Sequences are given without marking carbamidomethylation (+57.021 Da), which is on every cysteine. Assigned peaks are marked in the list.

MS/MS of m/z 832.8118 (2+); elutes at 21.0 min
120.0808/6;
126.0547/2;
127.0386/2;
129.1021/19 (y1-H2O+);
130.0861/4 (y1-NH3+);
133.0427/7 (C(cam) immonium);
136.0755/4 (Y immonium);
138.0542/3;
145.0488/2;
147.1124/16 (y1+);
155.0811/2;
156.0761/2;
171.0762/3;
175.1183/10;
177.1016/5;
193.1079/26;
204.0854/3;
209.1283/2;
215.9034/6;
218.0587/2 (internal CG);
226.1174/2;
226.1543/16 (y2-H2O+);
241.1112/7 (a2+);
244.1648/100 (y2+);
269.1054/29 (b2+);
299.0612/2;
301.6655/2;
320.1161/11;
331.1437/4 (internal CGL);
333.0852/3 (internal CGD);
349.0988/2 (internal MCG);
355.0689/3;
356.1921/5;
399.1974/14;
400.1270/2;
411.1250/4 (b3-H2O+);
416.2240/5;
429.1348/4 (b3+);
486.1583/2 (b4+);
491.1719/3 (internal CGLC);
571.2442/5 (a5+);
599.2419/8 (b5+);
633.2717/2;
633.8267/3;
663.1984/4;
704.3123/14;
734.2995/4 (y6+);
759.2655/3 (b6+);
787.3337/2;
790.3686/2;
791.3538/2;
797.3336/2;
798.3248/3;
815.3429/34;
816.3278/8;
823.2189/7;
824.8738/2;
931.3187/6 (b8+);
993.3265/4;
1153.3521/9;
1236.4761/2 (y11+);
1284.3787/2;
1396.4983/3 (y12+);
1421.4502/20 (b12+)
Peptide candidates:
1) HMCGLCGDYN(-17.03)DDPK (leaning)
Neutral mass: 1663.609 Da

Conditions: Sample species: Mus musculus. Conditions of this sample: material: prostate tissue small extracellular vesicles; extract: ultracentrifugation with iodixanol density cushion. The peptides come from proteins digested with trypsin. Instrument: Q Exactive HF; fragmentation: HCD.